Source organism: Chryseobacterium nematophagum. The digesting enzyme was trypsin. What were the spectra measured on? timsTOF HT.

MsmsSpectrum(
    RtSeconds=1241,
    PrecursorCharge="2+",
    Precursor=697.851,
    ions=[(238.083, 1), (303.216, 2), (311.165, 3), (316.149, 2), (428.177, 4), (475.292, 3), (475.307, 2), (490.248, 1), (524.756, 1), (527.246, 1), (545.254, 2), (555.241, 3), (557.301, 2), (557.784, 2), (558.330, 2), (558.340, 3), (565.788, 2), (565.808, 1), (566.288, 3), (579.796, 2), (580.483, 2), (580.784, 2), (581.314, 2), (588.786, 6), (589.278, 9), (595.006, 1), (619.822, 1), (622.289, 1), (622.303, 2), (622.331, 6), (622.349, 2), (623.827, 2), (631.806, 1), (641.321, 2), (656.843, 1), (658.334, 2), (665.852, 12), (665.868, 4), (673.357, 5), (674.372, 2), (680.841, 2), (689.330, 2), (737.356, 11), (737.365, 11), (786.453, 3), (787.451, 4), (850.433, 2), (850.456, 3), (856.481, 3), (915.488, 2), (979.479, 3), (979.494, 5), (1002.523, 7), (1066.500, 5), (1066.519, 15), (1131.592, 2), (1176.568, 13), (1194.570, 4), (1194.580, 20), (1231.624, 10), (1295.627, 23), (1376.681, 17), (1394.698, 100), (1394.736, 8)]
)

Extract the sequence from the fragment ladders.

In neutral form, the 2+ precursor at m/z 697.851 has a mass of 1393.687 Da.

y series, C-terminal residue first, counted from water plus a proton (19.018):
y2 303.216: +284.198 = a gap that may be K + R (this step gives no order)
y4 475.292: +172.076 = a gap that may be A + T (this step gives no order)
y5 622.331: +147.039 = M(+15.99)
y6 737.365: +115.034 = D
y7 850.456: +113.091 = L/I
y8 979.494: +129.038 = E
y9 1066.519: +87.025 = S
y10 1194.580: +128.061 = Q
y11 1295.627: +101.047 = T
Subtract the last y ion from the whole peptide (MH+): 99.07 = V

We read the b series from the N-terminus, starting from a proton (1.007):
b ion 545.254: +544.247 = a stretch that the mass alone does not identify
b ion 658.334: +113.080 = L/I

Sequence with mass gaps: VTQSELDM(+15.99)[172.076 Da][284.198 Da]. Read L as L or I.

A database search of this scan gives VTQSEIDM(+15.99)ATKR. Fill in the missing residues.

AT accounts for the 172.076 gap (calc. 172.085).
KR accounts for the 284.198 gap (calc. 284.196).
Its calculated mass is 1393.687 Da, and the precursor gives 1393.687.

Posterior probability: 0.99
Labelled peaks:
303.216 y2
475.292 y4
490.248 y8^2
524.756 y9-H2O^2
527.246 b5-H2O
545.254 b5
558.340 y5-CH4SO
588.786 y10-H2O^2
589.278 y10-NH3^2
622.331 y5
641.321 b6-NH3
658.334 b6
665.852 p-CH4SO^2
689.330 p-NH3^2
737.365 y6
786.453 y7-CH4SO
850.456 y7
915.488 y8-CH4SO
979.494 y8
1002.523 y9-CH4SO
1066.519 y9
1176.568 y10-H2O
1194.580 y10
1231.624 y11-CH4SO
1295.627 y11
1394.698 p